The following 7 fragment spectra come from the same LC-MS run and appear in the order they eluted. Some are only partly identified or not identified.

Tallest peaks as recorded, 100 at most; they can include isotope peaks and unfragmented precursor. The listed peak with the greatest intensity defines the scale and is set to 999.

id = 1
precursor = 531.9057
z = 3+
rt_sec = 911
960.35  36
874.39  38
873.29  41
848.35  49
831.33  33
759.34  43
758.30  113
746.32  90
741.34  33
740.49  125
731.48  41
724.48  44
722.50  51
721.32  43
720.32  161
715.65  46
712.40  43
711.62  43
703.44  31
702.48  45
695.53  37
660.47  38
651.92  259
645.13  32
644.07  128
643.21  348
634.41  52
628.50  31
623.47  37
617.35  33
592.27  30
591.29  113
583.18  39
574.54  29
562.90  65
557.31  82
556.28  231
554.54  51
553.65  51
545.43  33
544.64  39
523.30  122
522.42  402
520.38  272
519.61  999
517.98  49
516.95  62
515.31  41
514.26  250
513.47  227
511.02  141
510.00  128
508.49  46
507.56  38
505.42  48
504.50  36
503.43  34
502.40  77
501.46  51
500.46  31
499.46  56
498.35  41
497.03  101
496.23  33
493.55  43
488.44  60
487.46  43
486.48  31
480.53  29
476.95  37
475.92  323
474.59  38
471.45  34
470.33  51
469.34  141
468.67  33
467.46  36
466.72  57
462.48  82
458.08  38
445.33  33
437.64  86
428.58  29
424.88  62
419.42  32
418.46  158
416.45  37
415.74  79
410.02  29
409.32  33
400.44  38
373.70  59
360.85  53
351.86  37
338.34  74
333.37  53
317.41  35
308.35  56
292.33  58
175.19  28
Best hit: unassigned

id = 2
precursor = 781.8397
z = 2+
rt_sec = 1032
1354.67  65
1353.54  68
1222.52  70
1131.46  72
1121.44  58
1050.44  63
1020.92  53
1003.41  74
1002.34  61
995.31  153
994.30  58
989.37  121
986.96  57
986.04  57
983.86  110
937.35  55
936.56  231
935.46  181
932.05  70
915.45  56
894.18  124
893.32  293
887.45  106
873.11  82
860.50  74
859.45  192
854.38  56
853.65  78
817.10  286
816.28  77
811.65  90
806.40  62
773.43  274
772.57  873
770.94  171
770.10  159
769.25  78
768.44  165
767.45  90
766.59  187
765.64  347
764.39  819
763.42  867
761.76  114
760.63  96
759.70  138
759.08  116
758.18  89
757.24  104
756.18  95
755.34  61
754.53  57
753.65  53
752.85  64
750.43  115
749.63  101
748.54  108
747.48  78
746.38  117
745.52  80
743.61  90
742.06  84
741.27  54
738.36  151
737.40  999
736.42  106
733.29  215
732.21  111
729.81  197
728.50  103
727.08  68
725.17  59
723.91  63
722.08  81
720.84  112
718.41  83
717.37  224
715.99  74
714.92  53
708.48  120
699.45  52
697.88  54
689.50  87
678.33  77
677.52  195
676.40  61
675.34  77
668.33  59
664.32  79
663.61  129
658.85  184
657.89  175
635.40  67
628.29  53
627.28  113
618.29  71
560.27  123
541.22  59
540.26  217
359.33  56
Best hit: AHMTADEMDEQRK isolated at M+1 [confident]
Theoretical neutral mass: 1560.6661 Da; Order not shown by the fragments: A1-H2, Q11-K13
Identified fragments:
560.27: y4
627.28: b6
628.29: b6 M+1
675.34: y5
677.52: y11++
756.18: b7
772.57: parent-H2O++
806.40: y6
887.45: b8
935.46: y7
1002.34: b9
1050.44: y8
1121.44: y9
1131.46: b10
1222.52: y10
1353.54: y11
1354.67: y11 M+1

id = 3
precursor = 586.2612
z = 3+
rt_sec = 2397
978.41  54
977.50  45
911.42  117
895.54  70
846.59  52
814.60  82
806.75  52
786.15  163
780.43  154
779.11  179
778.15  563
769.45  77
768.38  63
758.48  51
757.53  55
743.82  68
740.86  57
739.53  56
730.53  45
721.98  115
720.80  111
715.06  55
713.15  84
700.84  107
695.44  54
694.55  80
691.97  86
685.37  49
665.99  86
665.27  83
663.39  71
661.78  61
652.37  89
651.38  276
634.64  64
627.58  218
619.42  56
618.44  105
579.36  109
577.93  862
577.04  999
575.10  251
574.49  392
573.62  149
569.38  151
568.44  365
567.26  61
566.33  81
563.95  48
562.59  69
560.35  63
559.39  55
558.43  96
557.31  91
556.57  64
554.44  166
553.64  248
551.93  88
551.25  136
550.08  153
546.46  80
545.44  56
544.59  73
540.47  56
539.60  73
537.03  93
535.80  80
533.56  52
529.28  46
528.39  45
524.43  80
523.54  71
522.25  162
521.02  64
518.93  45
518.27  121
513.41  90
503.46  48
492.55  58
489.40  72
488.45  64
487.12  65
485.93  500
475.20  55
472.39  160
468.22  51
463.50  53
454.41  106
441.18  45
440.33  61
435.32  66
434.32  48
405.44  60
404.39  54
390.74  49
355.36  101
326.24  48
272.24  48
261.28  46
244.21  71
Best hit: ADQLKEEYEESC[+71.0371]NK [leaning]
Identified fragments:
261.28: y2
435.32: y3
472.39: y7++
522.25: y4
537.03: y8++
618.44: b10++
651.38: y5
652.37: y5 M+1
665.27: y10++
685.37: b6
721.98: y11++
780.43: y6
786.15: y12++
814.60: b7
977.50: b8

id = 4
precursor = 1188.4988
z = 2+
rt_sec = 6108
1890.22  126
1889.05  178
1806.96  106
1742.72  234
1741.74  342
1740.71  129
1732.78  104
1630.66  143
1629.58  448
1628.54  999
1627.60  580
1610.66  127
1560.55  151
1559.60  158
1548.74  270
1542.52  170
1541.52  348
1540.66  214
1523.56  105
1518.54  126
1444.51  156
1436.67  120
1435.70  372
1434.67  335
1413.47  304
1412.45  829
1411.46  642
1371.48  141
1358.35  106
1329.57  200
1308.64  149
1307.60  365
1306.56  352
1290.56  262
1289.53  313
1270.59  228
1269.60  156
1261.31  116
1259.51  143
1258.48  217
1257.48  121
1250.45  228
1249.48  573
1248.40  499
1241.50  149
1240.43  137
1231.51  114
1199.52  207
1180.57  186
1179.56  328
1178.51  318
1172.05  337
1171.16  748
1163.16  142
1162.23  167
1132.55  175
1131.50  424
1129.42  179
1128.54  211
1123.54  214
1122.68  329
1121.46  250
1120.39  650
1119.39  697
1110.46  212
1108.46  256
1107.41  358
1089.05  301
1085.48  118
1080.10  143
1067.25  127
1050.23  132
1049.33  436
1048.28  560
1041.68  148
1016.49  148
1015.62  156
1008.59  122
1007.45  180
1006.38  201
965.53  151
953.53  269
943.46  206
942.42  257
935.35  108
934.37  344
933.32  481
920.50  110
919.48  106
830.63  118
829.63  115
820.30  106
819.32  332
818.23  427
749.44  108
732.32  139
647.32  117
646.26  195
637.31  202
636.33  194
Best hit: not identified

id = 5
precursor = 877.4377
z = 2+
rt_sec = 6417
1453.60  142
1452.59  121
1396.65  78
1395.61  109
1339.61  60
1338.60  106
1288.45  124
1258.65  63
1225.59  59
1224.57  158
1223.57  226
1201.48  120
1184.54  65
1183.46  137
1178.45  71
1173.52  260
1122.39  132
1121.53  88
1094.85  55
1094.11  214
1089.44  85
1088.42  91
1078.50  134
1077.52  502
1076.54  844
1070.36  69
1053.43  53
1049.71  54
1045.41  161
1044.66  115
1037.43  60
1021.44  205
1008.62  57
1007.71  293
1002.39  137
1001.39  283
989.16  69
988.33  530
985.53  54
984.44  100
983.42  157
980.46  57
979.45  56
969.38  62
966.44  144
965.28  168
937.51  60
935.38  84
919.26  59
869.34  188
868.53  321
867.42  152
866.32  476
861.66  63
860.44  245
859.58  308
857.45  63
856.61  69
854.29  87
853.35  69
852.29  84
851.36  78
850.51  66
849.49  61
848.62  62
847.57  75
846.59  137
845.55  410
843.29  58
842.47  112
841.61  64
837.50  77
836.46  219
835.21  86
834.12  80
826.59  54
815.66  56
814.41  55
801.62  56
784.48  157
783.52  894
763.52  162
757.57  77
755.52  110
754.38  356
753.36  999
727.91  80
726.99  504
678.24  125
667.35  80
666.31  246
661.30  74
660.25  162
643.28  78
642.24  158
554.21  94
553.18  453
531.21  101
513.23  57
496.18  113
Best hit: no confident match

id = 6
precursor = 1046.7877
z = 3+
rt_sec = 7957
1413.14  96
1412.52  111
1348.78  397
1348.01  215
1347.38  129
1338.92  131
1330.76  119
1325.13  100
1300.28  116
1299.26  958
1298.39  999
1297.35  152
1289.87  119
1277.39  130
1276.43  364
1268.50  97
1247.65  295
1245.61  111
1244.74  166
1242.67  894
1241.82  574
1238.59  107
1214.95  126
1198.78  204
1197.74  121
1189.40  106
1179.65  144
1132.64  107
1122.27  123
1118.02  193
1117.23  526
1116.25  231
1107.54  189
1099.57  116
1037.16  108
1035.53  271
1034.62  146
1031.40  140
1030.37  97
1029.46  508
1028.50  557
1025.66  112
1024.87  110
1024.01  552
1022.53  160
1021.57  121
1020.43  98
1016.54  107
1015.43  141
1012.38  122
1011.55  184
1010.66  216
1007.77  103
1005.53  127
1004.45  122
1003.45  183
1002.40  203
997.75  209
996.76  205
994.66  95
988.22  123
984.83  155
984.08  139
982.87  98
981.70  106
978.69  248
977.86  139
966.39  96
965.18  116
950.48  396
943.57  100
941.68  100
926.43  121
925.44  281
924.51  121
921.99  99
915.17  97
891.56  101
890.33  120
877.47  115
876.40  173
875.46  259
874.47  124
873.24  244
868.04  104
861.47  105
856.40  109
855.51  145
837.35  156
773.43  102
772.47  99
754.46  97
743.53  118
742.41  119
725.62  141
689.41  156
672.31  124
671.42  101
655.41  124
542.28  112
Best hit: GEQQVLSYWFFNNNHN[+0.9840]FSPGGTC[+57.0215]YDR [doubtful]; else GEQQVLSYWFFNNN[+0.9840]HNFSPGGTC[+57.0215]YDR [doubtful]; else GEQQVLSYWFFNN[+0.9840]NHNFSPGGTC[+57.0215]YDR [doubtful]; else GEQQVLSYWFFN[+0.9840]NNHNFSPGGTC[+57.0215]YDR [doubtful]
The fragments leave the site open.
Source protein: NADH dehydrogenase [ubiquinone] 1 beta subcomplex subunit 9 (A0A8W8KG45); Protein's organism: Magallana gigas
Identified fragments, assuming the first:
542.28: b5
655.41: b6
742.41: b7
925.44: y8
926.43: y8 M+1
1107.54: b18++
1117.23: y18++
1238.59: b10
1242.67: y20++
1348.78: y22++

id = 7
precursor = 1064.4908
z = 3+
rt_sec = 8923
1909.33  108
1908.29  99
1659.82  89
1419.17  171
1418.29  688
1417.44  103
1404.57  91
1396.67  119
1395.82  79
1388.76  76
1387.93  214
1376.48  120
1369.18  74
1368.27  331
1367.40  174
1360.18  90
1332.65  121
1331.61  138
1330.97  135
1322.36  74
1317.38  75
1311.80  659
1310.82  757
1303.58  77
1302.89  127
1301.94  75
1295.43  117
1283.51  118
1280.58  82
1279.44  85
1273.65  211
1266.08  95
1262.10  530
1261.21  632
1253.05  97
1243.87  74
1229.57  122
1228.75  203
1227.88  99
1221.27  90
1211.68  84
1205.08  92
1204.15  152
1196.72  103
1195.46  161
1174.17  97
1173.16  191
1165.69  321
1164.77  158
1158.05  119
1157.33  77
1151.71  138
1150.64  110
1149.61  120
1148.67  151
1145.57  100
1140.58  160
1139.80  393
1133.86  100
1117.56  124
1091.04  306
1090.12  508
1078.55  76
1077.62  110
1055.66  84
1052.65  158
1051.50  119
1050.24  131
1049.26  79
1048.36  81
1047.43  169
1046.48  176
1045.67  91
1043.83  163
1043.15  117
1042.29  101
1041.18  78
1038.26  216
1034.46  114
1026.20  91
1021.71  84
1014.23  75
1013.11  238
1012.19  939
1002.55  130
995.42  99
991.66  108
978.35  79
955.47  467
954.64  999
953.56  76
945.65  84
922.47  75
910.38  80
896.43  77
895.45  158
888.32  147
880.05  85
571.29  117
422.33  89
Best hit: EAGVTIVN[+0.9840]EVGVDPGIDHMLAM[+15.9949]EC[+57.0215]FDEVK [tentative]; else EAGVTIVN[+0.9840]EVGVDPGIDHM[+15.9949]LAMEC[+57.0215]FDEVK [doubtful]; else EAGVTIVNEVGVDPGIDHM[+15.9949]LAMEC[+57.0215]FDEVK isolated at M+1 [doubtful]
Identified fragments, assuming the first:
571.29: b6
954.64: y16++
995.42: b10-H2O
1012.19: y17++
1021.71: y28+++
1052.65: y18-H2O++ or b11-H2O
1090.12: y19++
1133.86: b22++
1139.80: y20++
1204.15: y21++
1261.21: y22++
1301.94: y23-H2O++
1310.82: y23++
1418.29: y25++

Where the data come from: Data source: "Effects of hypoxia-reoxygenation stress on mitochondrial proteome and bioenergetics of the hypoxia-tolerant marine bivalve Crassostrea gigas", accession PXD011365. The sample comes from Magallana gigas. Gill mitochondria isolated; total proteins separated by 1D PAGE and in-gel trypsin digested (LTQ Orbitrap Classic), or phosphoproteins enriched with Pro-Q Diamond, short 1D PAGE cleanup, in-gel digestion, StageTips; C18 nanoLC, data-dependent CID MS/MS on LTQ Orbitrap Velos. Sample details: material: gill mitochondria; extract: phosphoprotein-enriched mitochondrial proteins. Digestion protease: trypsin. Fragmentation technique: CID. Fragments were measured at unit resolution, so match them within 0.5 m/z.